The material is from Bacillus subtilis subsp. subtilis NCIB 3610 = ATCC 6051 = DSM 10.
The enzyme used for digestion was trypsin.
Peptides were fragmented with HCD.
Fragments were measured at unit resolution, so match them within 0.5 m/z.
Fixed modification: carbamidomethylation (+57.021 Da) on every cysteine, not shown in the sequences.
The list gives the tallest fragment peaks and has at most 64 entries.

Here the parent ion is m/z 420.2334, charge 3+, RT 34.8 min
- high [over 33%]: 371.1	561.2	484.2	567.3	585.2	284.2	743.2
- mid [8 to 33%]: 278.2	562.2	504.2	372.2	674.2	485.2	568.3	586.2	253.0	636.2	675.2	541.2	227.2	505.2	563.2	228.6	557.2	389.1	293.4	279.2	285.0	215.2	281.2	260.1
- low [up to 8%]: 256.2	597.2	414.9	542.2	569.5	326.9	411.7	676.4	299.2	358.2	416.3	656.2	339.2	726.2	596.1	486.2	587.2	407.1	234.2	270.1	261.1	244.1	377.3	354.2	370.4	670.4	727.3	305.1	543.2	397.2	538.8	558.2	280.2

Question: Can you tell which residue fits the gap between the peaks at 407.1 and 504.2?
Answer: Observed difference: 97.1. Matching residue: proline (P). Residue mass: 97.1.

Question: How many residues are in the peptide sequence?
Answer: 11 residues.

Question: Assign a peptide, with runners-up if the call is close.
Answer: RVDITLGPEMK
Confidence: confident

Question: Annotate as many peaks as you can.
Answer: b3 371.1, y5 561.2, b4 484.2, b5-H2O 567.3, b5 585.2, b5-H2O^2 284.2, y2 278.2, y5+i 562.2, y4 504.2, b3+i 372.2, y6 674.2, b4+i 485.2, b5-H2O+i 568.3, b5+i 586.2, y4+i 505.2, b10^2 557.2, b5^2 293.4, y5^2 281.2, y2-H2O 260.1, b2 256.2, y3 407.1

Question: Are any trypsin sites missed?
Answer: After R1; 1 in total.

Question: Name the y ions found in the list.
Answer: y2, y3, y4, y5 and y6.